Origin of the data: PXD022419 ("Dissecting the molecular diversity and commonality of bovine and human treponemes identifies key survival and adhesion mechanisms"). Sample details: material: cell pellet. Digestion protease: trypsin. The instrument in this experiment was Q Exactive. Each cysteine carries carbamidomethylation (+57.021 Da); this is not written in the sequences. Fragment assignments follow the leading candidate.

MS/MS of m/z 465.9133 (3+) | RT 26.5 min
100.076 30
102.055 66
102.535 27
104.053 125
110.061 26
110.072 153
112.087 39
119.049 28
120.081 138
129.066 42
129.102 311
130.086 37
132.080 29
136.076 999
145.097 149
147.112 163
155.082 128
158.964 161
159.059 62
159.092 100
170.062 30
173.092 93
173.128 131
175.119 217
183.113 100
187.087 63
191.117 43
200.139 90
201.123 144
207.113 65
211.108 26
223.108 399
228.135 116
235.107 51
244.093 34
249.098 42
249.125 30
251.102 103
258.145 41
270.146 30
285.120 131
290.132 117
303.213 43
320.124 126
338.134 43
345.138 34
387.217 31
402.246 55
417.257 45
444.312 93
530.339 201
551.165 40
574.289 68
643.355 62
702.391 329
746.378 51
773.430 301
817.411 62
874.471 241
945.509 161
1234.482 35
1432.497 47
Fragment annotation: 147.112 = y1 +K | 303.213 = y2 +R | 417.257 = y3 +N | 530.339 = y4 +I | 702.391 = y6 +GD | 773.430 = y7 +A | 387.217 = y7^2 | 874.471 = y8 +T | 945.509 = y9 +A | 201.123 = b2 +IS | 129.102 = y1-H2O | 130.086 = y1-NH3 | 183.113 = b2-H2O | 270.146 = b3-H2O | 173.128 = a2 | 129.066 = internal AG | 145.097 = internal AT-CO | 155.082 = internal AT-H2O | 173.092 = internal AT | 200.139 = internal IN-CO | 207.113 = internal YA-CO | 223.108 = internal SY-CO | 228.135 = internal IN | 235.107 = internal YA | 244.093 = internal AGD | 251.102 = internal SY | 320.124 = internal SSY-H2O | 338.134 = internal SSY | 345.138 = internal TAGD | 112.087 = imm(R-NH3) | 136.076 = imm(Y)
Top candidate: ISSYATAGDINRK [0.99]
Modified residues: none | Elemental formula: C59H98N18O21 | Calculated monoisotopic mass: 1394.7154 Da | Precursor neutral mass: 1394.718 Da